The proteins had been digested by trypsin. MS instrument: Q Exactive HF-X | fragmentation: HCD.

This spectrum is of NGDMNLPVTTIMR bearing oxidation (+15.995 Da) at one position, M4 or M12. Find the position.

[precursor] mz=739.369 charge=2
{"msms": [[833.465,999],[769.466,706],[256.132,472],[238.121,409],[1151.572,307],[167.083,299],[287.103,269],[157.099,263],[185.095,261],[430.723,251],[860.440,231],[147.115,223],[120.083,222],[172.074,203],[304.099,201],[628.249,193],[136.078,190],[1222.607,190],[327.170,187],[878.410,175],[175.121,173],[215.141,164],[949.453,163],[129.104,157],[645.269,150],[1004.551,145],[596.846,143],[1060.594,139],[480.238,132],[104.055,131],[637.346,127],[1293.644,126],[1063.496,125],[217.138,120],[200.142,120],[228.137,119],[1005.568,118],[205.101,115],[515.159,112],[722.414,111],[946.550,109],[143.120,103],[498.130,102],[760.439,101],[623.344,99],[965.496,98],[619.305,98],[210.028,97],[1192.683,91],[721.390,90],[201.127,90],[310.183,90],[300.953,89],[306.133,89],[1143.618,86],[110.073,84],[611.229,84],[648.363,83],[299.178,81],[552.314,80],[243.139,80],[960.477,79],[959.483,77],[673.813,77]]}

The site of modification is M12; the peptide is NGDMNLPVTTIM(ox)R. There is a fit between b_6 at 645.269, y_7 at 833.465 and y_9 at 1060.594 and M12, and none between b_6 at 645.269, y_7 at 833.465 and y_9 at 1060.594 and M4.

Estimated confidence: firm
What each peak is:
imm M	104.055
b_2	172.074
y_1	175.121
b_3	287.103
int GDM	304.099
b_5-17	515.159
b_6-17	628.249
y_5	637.346
b_6	645.269
y_7-64	769.466
y_7	833.465
y_8	946.550
y_9	1060.594